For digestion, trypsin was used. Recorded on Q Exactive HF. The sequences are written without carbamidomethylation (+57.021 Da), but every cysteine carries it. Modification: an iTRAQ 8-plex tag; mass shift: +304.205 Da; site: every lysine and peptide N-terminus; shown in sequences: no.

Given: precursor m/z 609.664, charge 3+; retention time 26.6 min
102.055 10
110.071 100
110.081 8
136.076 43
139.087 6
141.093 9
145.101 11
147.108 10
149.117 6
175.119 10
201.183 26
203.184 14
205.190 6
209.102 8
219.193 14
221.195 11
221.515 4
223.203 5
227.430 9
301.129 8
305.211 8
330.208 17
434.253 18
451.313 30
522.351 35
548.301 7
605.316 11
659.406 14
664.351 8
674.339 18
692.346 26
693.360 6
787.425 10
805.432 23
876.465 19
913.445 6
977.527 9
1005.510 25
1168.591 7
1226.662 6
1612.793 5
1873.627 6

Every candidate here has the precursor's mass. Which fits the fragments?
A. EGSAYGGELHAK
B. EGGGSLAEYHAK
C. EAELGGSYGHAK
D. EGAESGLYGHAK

Best fit: B

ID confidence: 99%
Identified fragments: 451.313 y1 +K, 522.351 y2 +A, 659.406 y3 +H, 330.208 y3(2+), 434.253 b1 +E, 548.301 b3 +GG, 605.316 b4 +G, 692.346 b5 +S, 805.432 b6 +L, 876.465 b7 +A, 1005.510 b8 +E, 674.339 b5-H2O, 787.425 b6-H2O, 664.351 a5, 209.102 HA internal, 301.129 YH internal, 102.055 imm. E, 110.071 imm. H, 136.076 imm. Y, 305.211 whole tag